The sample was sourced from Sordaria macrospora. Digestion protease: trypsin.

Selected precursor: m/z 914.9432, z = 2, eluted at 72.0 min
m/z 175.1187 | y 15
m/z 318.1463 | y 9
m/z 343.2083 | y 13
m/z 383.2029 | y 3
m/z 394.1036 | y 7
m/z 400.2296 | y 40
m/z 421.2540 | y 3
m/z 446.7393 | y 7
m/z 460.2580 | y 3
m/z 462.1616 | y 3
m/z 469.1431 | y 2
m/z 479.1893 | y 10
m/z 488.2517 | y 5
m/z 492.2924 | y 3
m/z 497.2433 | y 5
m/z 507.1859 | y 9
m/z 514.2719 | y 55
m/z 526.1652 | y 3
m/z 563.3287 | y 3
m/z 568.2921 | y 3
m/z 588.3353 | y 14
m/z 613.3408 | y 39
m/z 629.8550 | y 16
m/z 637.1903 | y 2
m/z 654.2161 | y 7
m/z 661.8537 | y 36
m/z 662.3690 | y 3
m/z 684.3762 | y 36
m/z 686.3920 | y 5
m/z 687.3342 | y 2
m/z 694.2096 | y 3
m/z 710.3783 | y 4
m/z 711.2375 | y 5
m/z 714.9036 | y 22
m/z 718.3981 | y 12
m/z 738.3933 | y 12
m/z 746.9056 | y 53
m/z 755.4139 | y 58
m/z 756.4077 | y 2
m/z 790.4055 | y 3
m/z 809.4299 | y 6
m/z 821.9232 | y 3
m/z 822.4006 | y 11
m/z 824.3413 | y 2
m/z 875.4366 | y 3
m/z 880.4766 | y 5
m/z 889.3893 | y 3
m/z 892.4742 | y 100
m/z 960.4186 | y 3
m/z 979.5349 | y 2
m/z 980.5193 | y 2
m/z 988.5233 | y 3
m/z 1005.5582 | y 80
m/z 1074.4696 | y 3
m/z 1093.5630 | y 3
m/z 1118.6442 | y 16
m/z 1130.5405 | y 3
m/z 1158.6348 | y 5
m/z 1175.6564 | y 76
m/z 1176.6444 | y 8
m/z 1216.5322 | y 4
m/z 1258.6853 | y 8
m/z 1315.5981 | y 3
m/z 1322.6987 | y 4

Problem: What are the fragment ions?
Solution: y1 (175.1187), internal-GLM(ox) (318.1463), y3 (343.2083), y4-NH3 (383.2029), b4 (394.1036), y4 (400.2296), internal-GLLH (421.2540), y9^2+ (446.7393), internal-C(triox)GLM(ox) (469.1431), a5 (479.1893), y5-NH3 (497.2433), b5 (507.1859), y5 (514.2719), y12^2+ (588.3353), y6 (613.3408), y13-CH4SO^2+ (629.8550), b6-NH3 (637.1903), b6 (654.2161), y13^2+ (661.8537), y7 (684.3762), y14-CH4SO^2+ (686.3920), b7-NH3 (694.2096), b7 (711.2375), y15-CH4SO^2+ (714.9036), y14^2+ (718.3981), y8-NH3 (738.3933), y15^2+ (746.9056), y8 (755.4139), y16-CH4SO^2+ (790.4055), y16^2+ (822.4006), y9 (892.4742), y10-NH3 (988.5233), y10 (1005.5582), b10 (1074.4696), y11 (1118.6442), y12-NH3 (1158.6348), y12 (1175.6564), b12 (1216.5322), y13 (1322.6987)

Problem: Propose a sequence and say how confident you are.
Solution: NAC(triox)GLM(ox)GLLHAAVNGPAR - 0.90

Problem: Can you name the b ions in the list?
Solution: b4, b5, b6, b7, b10 and b12.

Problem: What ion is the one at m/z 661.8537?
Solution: mz=661.8537; ion=y13^2+; description=the last 13 residues (MGLLHAAVNGPAR), charge 2+

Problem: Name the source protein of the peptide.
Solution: Ubiquitin carboxyl-terminal hydrolase (SMACR_00977, A0A8S8ZP99), residues 110 to 127.

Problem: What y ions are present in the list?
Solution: y1, y3, y4, y5, y6, y7, y8, y9, y10, y11, y12, y13, y14, y15 and y16.